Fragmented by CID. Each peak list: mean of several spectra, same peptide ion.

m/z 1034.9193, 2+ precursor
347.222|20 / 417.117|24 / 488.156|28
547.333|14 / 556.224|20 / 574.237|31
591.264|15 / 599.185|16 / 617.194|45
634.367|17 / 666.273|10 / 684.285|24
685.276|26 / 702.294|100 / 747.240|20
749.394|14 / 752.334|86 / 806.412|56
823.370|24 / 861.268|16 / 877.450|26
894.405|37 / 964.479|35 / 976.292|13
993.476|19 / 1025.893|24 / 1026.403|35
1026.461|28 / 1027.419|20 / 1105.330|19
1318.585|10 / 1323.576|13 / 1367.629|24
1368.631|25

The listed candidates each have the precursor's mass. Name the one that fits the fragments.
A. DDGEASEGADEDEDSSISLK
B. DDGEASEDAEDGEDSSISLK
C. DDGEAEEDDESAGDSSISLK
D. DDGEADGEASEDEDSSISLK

Candidate C. Counting the matched b and y ions gives 7 for A, 6 for B, 14 for C and 7 for D.

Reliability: 99%
Explained peaks: [(347.22, "y3"), (417.12, "b4"), (488.16, "b5"), (547.33, "y5"), (599.19, "b6-H2O"), (617.19, "b6"), (634.37, "y6"), (749.39, "y7"), (806.41, "y8"), (861.27, "b8"), (877.45, "y9"), (964.48, "y10"), (976.29, "b9"), (1025.89, "parent-H2O++"), (1026.40, "parent-NH3++"), (1105.33, "b10"), (1323.58, "y13")]